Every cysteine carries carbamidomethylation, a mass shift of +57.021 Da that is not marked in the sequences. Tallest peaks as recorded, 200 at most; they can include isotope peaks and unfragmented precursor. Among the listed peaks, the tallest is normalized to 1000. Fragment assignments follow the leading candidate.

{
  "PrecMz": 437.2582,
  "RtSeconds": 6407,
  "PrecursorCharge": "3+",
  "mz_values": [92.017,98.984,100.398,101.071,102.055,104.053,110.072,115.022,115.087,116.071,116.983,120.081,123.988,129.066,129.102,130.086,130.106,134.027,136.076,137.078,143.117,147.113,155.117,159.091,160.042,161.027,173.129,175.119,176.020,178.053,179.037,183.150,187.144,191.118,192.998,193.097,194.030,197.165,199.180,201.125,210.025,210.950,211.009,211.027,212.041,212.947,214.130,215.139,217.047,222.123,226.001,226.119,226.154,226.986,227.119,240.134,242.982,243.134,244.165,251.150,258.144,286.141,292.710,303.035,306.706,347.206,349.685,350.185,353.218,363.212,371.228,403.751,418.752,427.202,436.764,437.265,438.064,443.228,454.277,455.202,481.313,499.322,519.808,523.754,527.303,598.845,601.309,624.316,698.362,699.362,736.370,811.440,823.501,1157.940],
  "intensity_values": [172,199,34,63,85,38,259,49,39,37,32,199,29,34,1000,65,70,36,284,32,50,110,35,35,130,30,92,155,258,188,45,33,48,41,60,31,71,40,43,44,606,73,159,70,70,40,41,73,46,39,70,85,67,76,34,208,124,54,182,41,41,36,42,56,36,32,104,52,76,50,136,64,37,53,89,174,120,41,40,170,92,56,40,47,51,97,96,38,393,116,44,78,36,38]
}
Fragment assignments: 102.055 E immonium | 110.072 H immonium | 129.102 y(1)-H2O+ | 130.086 y(1)-NH3+ | 130.106 y(1)-H2O+ iso1 | 136.076 Y immonium | 137.078 Y immonium iso1 | 147.113 y(1)+ | 191.118 y(3)++ | 226.154 y(2)-H2O+ | 244.165 y(2)+ | 306.706 b(5)++ | 349.685 y(6)++ | 350.185 y(6)++ iso1 | 353.218 b(3)-H2O+ | 363.212 y(3)-H2O+ | 371.228 b(3)+ | 455.202 internal PGYH | 481.313 b(4)-H2O+ | 499.322 b(4)+ | 598.845 y(10)++ | 601.309 y(5)+ | 698.362 y(6)+ | 699.362 y(6)+ iso1 | 811.440 y(7)+
Proposed sequence: IKEKLPGYHPK, 0.99
PTMs: none; Elemental formula: C62H100N16O15; Calculated monoisotopic mass: 1308.7554 Da; Explained intensity: 41%; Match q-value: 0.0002; Taxon: Arabidopsis thaliana; Precursor neutral mass: 1308.753 Da; Order not shown by the fragments: K2-E3, G7-Y8

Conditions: Sample from Arabidopsis thaliana. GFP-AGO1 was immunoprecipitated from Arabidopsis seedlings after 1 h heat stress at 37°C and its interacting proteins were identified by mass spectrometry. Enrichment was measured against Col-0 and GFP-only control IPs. Sample details: material: seedlings, GFP immunoprecipitate. Proteins were subjected to digestion with trypsin. MS used: Q Exactive Plus.